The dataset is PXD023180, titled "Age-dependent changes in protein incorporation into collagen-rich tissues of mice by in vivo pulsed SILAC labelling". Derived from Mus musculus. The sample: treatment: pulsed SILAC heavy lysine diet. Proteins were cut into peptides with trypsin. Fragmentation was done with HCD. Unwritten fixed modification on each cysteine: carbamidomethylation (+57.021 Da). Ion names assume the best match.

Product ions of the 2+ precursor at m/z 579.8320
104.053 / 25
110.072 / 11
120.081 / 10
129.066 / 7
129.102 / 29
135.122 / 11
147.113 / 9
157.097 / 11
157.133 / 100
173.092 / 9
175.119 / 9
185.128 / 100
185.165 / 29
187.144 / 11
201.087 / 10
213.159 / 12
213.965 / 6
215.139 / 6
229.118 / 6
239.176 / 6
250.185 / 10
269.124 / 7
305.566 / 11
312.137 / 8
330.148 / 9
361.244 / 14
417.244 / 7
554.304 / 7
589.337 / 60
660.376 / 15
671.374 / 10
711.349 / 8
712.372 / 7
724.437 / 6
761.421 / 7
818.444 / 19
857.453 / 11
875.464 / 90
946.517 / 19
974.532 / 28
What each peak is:
147.113,y(1)
361.244,y(3)
589.337,y(5)
660.376,y(6)
761.421,y(7)
818.444,y(8)
875.464,y(9)
974.532,y(10)
185.128,b(2)
129.102,y(1)-H2O
857.453,y(9)-H2O
157.133,a(2)
157.097,internal VG
173.092,internal TA
185.165,internal LV-CO
187.144,internal TI-CO
213.159,internal LV
215.139,internal TI
312.137,internal PMT-H2O
330.148,internal PMT
104.053,Imm-M
Hits: {"ALVGGTAPMTIK": "secure, 99%"}
Elemental formula: C51H91N13O15S
Precursor error: +1.4 ppm
Backbone bonds with an ion: 8 of 11
Protein match: Titin (Ttn, A2ASS6)
Protein positions: 5677-5688
Neutral mass: 1157.649 Da
Order not shown by the fragments: A1-L2, P8-M9, T10-I11